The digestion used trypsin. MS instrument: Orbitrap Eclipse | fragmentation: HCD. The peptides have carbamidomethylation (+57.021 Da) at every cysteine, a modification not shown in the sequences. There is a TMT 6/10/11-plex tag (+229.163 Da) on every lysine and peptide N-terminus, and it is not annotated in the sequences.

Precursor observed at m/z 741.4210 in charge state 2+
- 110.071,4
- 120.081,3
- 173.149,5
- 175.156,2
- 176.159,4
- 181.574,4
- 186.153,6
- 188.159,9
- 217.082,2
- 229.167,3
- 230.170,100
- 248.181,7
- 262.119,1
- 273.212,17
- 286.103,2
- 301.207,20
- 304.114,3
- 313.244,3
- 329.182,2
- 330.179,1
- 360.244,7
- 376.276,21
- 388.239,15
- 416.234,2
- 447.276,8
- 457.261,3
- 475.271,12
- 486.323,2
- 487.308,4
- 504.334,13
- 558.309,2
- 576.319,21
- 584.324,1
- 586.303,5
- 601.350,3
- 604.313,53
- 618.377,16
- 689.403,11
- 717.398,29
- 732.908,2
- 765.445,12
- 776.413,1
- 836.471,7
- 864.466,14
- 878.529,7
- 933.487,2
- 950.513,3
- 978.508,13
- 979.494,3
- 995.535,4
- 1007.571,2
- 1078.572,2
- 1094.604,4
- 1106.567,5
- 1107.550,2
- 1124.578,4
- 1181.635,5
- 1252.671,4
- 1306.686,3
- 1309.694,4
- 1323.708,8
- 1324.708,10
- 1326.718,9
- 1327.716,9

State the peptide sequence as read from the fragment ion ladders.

The precursor at m/z 741.4210, charge 2+, has a neutral mass of 1480.827 Da.

Series: y; read from: C-terminus; start: water plus a proton (19.018):
y1 376.276: +357.258 = K(+229.16)
y2 504.334: +128.058 = Q
y3 618.377: +114.043 = N
y4 765.445: +147.068 = F
y5 878.529: +113.084 = L/I
y6 1007.571: +129.042 = E
y7 1094.604: +87.033 = S
y8 1181.635: +87.031 = S
Mass difference, last y ion to MH+: 300.20 = A with the terminal +229.16

b ions in order from the N-terminus, measured from a proton (1.007):
b1 301.207: +300.200 = A with the terminal +229.16
b2 388.239: +87.032 = S
b3 475.271: +87.032 = S
b4 604.313: +129.042 = E
b5 717.398: +113.085 = L/I
b6 864.466: +147.068 = F
b7 978.508: +114.042 = N
b8 1106.567: +128.059 = Q
What remains between the final b ion and the whole peptide (MH+, less water)? 357.26 = K(+229.16)

The matched peptide is ASSELFNQK, calculated mass 1480.829 Da. Caveat: nothing in these steps tells L from I.

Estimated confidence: firm
Ions assigned: cleaved tag = 230.170, b4 = 604.313, b5 = 717.398, a4 = 576.319, y1 = 376.276, b1 = 301.207, a1 = 273.212, y3 = 618.377, b2 = 388.239, b6 = 864.466, y2 = 504.334, b7 = 978.508, y4 = 765.445, b3 = 475.271, a5 = 689.403, a3 = 447.276, a6 = 836.471, a2 = 360.244, y5 = 878.529, y8 = 1181.635, b8 = 1106.567, b4-18 = 586.303, y2-17 = 487.308, y7 = 1094.604, F immonium = 120.081, y3-17 = 601.350, int SSE = 304.114, b3-18 = 457.261, a7 = 950.513, int SSE-18 = 286.103, y6 = 1007.571, precursor-17^2+ = 732.908, int SE = 217.082, y2-18 = 486.323, a8 = 1078.572, int FN = 262.119